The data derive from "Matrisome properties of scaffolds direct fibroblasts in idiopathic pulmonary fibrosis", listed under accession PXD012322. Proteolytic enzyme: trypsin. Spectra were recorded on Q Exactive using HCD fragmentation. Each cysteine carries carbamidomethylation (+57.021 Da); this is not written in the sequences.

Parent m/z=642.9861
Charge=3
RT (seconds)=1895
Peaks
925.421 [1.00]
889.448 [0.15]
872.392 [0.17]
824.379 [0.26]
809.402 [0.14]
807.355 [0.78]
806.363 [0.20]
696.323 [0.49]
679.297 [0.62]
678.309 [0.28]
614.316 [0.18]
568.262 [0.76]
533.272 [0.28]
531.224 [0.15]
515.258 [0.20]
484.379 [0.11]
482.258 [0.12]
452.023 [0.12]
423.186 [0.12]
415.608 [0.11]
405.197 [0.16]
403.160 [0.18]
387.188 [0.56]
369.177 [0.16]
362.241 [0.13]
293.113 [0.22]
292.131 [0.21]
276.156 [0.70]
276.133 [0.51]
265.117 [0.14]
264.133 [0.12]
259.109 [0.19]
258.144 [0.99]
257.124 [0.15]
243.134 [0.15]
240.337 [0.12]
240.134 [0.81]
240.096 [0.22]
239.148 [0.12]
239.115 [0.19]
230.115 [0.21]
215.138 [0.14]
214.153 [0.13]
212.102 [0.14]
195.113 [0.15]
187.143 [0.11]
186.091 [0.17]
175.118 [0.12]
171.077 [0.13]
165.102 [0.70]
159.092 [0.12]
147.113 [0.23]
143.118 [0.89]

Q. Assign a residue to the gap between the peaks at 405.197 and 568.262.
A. The distance between the peaks is 163.065, which fits the residue mass of tyrosine (Y), 163.063.

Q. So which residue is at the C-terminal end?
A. Lysine, K.

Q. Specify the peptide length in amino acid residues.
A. A total of 15 residues.

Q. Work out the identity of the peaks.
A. 925.421 (y7), 258.144 (y2-18), 807.355 (y6-17), 568.262 (y4), 276.156 (y2), 679.297 (y5-17), 387.188 (y3-18), 276.133 (b2), 696.323 (y5), 533.272 (b4), 678.309 (y5-18), 824.379 (y6), 147.113 (y1), 293.113 (int. YE), 292.131 (int. QY), 230.115 (int. TQ), 806.363 (y6-18), 515.258 (b4-18), 259.109 (b2-17), 405.197 (y3), 889.448 (b7), 243.134 (int. EI), 257.124 (int. QQ), 212.102 (int. TQ-18), 215.138 (int. LT), 265.117 (int. YE-28), 264.133 (int. QY-28), 187.143 (int. LT-28)

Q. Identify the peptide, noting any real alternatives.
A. FQKEIENLTQQYEEK
Confidence: 0.99

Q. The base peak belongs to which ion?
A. The ion y7 gives the peak at m/z 925.421; it corresponds to the last 7 residues (TQQYEEK), charge 1+.

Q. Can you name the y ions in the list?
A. y1, y2, y3, y4, y5, y6 and y7.